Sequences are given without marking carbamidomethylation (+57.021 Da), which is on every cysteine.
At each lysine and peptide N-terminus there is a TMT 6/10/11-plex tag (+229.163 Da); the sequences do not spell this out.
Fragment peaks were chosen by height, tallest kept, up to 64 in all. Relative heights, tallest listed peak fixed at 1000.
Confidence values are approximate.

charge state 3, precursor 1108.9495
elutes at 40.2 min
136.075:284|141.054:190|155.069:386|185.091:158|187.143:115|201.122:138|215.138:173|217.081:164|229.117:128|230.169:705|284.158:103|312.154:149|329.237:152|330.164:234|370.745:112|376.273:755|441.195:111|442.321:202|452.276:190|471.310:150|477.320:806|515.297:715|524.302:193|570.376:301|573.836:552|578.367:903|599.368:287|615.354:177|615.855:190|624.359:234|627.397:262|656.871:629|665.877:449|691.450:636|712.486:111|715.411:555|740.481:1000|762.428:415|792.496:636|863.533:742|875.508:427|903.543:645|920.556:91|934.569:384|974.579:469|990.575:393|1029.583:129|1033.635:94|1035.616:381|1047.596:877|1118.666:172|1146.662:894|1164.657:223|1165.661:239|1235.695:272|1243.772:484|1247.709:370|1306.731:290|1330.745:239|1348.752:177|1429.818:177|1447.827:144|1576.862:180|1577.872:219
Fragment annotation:
| m/z | ion |
|---|---|
| 740.481 | b5 |
| 578.367 | y3 |
| 1146.662 | b9 |
| 1047.596 | b8 |
| 477.320 | y2 |
| 376.273 | y1 |
| 863.533 | y6 |
| 230.169 | cleaved tag |
| 903.543 | b6 |
| 792.496 | y5 |
| 691.450 | y4 |
| 990.575 | b7 |
| 934.569 | y7 |
| 1035.616 | y8 |
| 1247.709 | b10 |
| 570.376 | b3 |
| 1306.731 | y11 |
| 136.075 | immonium Y |
| 1235.695 | y10 |
| 627.397 | b4 |
| 1165.661 | y9 M+1 |
| 1330.745 | b11-18 |
| 330.164 | int(TVE) |
| 1164.657 | y9 |
| 1577.872 | b13 M+1 |
| 442.321 | b2 |
| 1576.862 | b13 |
| 1429.818 | b12-18 |
| 1348.752 | b11 |
| 215.138 | int(TL) |
| 1118.666 | a9 |
| 217.081 | int(DT) |
| 329.237 | b1 |
| 312.154 | int(TVE-18) |
| 1447.827 | b12 |
| 201.122 | int(VT) |
| 1029.583 | b8-18 |
| 229.117 | int(VE) |
| 187.143 | int(TL-28) |
| 712.486 | a5 |
Rank 1: VIQGLYSGVTTVELDTLAAETAATLTTK
Est. probability: 0.99
Modifications: only the fixed ones; Theoretical neutral mass: 3323.8481 Da; Matched intensity: 67%; Bonds covered: 24 of 27; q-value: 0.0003; Neutral mass: 3323.827 Da; Order not fixed by the main ion series: L14-L17

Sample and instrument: Proteins were digested with trypsin. Fragmentation technique: HCD.